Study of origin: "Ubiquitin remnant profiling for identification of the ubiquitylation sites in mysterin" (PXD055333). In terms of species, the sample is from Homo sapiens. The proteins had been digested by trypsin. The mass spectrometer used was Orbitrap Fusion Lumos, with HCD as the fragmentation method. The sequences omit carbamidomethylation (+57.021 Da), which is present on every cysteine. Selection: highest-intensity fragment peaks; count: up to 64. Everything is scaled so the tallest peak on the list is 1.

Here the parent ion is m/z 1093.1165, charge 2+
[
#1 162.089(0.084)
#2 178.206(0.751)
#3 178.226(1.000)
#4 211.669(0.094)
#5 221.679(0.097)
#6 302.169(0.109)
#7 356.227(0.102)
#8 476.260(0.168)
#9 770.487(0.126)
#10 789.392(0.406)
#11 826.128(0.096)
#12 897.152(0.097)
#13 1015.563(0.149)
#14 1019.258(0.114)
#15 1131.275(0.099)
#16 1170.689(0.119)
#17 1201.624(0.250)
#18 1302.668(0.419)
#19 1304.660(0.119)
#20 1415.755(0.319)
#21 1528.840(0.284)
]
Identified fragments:
| m/z | ion |
|---|---|
| 476.260 | y4 |
| 789.392 | y7 +PTD |
| 1015.563 | y9 +LL |
| 1201.624 | y11 +GE |
| 1302.668 | y12 +T |
| 1415.755 | y13 +L |
| 1528.840 | y14 +L |
| 302.169 | b3 +STL |
| 770.487 | b6 +LK(gg)L |
| 1170.689 | b10 |
| 356.227 | LK(gg) internal |
Peptide call: STLLK(gg)LLTGELLPTDGMIR (confidence 90%)
Formula: C96H169N25O30S
Theoretical neutral mass: 2184.2188 Da
Precursor error: -0.2 ppm
Matched intensity: 49%
Source protein: ATP-binding cassette sub-family F member 2 (ABCF2, Q9UG63)
Protein positions: 437-455
Species: Homo sapiens
Residues whose order the peaks leave open: S1-L3, L4-K5, G9-E10, P13-D15, G16-R19